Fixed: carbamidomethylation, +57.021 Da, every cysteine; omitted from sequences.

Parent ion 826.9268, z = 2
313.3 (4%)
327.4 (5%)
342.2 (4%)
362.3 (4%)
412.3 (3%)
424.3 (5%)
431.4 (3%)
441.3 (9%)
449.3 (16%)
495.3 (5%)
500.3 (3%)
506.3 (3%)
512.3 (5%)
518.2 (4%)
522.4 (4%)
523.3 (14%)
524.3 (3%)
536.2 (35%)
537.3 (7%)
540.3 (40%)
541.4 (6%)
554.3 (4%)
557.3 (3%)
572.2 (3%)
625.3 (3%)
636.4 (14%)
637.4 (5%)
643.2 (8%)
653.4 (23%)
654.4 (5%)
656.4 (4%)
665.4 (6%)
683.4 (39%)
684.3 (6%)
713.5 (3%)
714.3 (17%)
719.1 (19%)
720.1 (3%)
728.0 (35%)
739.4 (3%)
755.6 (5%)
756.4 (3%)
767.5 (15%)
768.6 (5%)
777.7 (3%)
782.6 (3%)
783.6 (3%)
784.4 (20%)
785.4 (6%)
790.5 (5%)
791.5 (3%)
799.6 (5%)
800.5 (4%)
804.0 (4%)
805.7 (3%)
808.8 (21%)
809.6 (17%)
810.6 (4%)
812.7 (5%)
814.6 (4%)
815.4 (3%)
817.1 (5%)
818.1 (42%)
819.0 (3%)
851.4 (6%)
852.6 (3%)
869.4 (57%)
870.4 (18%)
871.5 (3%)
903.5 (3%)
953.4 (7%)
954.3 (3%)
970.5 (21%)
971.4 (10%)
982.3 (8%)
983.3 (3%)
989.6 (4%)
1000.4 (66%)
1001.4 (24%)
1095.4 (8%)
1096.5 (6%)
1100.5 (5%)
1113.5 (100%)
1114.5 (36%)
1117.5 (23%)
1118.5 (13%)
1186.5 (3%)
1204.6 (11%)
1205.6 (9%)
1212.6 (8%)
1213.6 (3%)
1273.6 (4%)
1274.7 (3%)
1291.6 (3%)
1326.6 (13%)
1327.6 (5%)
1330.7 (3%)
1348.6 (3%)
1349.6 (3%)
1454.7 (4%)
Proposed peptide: VVQNVIMWFSSGGTK (confidence 99%)
Mods: none
Theoretical neutral mass: 1651.8392 Da
Marked peaks:
* 449.3 = y5
* 536.2 = y6
* 683.4 = y7
* 869.4 = y8
* 1000.4 = y9
* 1113.5 = y10
* 1212.6 = y11
* 1326.6 = y12
* 1454.7 = y13
* 728.0 = y13++
* 441.3 = b4
* 540.3 = b5
* 653.4 = b6
* 784.4 = b7
* 970.5 = b8
* 1117.5 = b9
* 1204.6 = b10
* 1291.6 = b11
* 1348.6 = b12
* 518.2 = y6-H2O
* 665.4 = y7-H2O
* 851.4 = y8-H2O
* 1095.4 = y10-H2O
* 719.1 = y13-H2O++
* 424.3 = b4-NH3
* 522.4 = b5-H2O
* 523.3 = b5-NH3
* 636.4 = b6-NH3
* 767.5 = b7-NH3
* 953.4 = b8-NH3
* 1100.5 = b9-NH3
* 1186.5 = b10-H2O
* 1273.6 = b11-H2O
* 1330.7 = b12-H2O
* 512.3 = a5
* 625.3 = a6
* 818.1 = p-H2O++
* 524.3 = b5-NH3 isotope
* 537.3 = y6 isotope
* 541.4 = b5 isotope
* 637.4 = b6-NH3 isotope
* 654.4 = b6 isotope
* 684.3 = y7 isotope
* 768.6 = b7-NH3 isotope
* 785.4 = b7 isotope
* 852.6 = y8-H2O isotope
* 870.4 = y8 isotope
* 954.3 = b8-NH3 isotope
* 971.4 = b8 isotope
* 1001.4 = y9 isotope
* 1114.5 = y10 isotope
* 1118.5 = b9 isotope
* 1205.6 = b10 isotope
* 1213.6 = y11 isotope
* 1327.6 = y12 isotope
* 1349.6 = b12 isotope

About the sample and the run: The sample under study is from Magallana gigas. Conditions of this sample: material: gill mitochondria; extract: phosphoprotein-enriched mitochondrial proteins. The peptides result from digestion with trypsin. Fragment tolerance: 0.5 m/z.